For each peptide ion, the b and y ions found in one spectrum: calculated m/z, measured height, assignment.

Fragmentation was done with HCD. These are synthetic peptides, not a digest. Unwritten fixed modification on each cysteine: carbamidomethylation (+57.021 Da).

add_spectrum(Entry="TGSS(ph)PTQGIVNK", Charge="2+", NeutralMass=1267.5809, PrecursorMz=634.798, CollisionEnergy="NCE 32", mz=[147.113, 159.076, 261.156, 360.224, 428.748, 530.330, 658.388, 759.436, 856.489, 1122.483], i=[69, 20, 51, 35, 37, 41, 22, 30, 100, 46], annotation=["y1", "b2", "y2", "y3", "y8^2+", "y5", "y6", "y7", "y8", "b11"])

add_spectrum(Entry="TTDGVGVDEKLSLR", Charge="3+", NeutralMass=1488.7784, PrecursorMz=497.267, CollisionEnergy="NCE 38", mz=[175.119, 203.103, 288.203, 308.711, 318.130, 373.232, 375.151, 375.235, 430.745, 480.280, 488.319, 508.790, 558.325, 586.835, 616.414, 644.349, 694.873, 745.457, 860.484, 959.552, 1016.573, 1115.642, 1172.663], i=[21, 30, 10, 9, 1, 11, 3, 56, 22, 10, 86, 63, 14, 21, 50, 11, 2, 51, 100, 17, 85, 2, 3], annotation=["y1", "b2", "y2", "y5^2+", "b3", "y6^2+", "b4", "y3", "y7^2+", "y8^2+", "y4", "y9^2+", "y10^2+", "y11^2+", "y5", "y12^2+", "y13^2+", "y6", "y7", "y8", "y9", "y10", "y11"])

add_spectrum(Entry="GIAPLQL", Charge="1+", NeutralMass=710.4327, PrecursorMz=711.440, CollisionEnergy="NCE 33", mz=[171.113, 242.150, 260.160, 339.203, 373.245, 452.287, 470.297, 541.334, 580.345], i=[9, 58, 57, 93, 11, 10, 100, 25, 6], annotation=["b2", "b3", "y2", "b4", "y3", "b5", "y4", "y5", "b6"])

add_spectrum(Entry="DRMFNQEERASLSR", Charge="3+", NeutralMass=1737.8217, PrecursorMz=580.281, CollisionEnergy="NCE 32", mz=[175.119, 345.206, 409.728, 533.304, 595.300, 668.834, 734.354, 782.862, 921.388], i=[67, 33, 100, 33, 17, 50, 50, 33, 17], annotation=["y1", "y6^2+", "y7^2+", "y5", "y10^2+", "y11^2+", "y12^2+", "b13^2+", "b7"])

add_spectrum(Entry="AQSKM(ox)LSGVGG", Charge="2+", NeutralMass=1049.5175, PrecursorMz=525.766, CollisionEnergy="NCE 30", mz=[133.061, 200.103, 232.129, 287.135, 289.151, 376.183, 381.694, 410.205, 459.739, 488.250, 562.265, 675.349, 762.381, 764.397, 819.403, 851.429, 918.471], i=[84, 64, 13, 11, 10, 11, 8, 28, 11, 8, 9, 20, 19, 10, 100, 69, 26], annotation=["y2", "b2", "y3", "b3", "y4", "y5", "b7^2+", "b8^2+", "b9^2+", "b10^2+", "b5", "b6", "b7", "y8", "b8", "y9", "b9"])

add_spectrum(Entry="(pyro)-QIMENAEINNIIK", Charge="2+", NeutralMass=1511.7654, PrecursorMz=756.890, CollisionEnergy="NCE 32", mz=[147.113, 225.123, 260.197, 356.164, 373.281, 485.206, 487.324, 599.249, 601.367, 670.286, 714.451, 843.493, 914.531, 1028.573, 1157.616, 1288.657], i=[72, 11, 59, 72, 15, 22, 45, 14, 86, 98, 100, 97, 68, 85, 22, 8], annotation=["y1", "b2", "y2", "b3", "y3", "b4", "y4", "b5", "y5", "b6", "y6", "y7", "y8", "y9", "y10", "y11"])